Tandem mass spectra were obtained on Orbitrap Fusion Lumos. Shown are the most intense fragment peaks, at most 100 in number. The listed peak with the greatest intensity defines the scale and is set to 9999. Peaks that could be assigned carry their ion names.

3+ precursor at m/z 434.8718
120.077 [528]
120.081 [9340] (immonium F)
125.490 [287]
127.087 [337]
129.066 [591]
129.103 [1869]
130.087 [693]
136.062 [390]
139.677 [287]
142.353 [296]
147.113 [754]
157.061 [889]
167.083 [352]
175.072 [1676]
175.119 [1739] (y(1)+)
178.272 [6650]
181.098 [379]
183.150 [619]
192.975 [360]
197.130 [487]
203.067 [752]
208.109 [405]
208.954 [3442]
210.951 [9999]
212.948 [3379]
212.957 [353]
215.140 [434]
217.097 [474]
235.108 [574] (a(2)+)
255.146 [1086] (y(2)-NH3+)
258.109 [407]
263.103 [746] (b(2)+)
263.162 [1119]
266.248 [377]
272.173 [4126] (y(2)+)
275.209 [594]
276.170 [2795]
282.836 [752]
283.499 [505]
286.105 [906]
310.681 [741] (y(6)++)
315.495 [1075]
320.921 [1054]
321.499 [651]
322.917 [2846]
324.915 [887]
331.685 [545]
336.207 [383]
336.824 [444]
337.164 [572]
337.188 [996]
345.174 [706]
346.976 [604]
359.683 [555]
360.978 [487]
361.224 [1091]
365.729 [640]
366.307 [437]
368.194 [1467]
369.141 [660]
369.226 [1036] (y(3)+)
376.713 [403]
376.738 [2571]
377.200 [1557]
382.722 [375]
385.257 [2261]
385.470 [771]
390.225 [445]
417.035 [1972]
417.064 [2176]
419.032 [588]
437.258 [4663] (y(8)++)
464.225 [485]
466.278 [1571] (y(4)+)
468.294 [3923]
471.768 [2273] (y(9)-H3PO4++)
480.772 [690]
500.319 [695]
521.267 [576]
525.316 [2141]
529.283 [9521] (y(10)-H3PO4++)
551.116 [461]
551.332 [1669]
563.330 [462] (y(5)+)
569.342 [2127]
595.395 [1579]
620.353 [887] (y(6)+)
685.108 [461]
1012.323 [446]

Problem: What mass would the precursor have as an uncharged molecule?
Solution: The expression (m/z − 1.00728) × 3 evaluates to 1301.594 Da.

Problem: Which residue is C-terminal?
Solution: R (arginine).

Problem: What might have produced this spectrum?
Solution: FDS(ph)PRGPPPPR - secure

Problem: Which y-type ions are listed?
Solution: y1, y2, y3, y4, y5, y6 and y8.

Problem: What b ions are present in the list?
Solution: b2.

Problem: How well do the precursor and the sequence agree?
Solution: That is an error of +1.4 ppm, since the calculated m/z is 434.8712.

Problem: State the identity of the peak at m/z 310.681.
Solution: m/z 310.681 is due to y(6)++, that is, the last 6 residues (GPPPPR), charge 2+.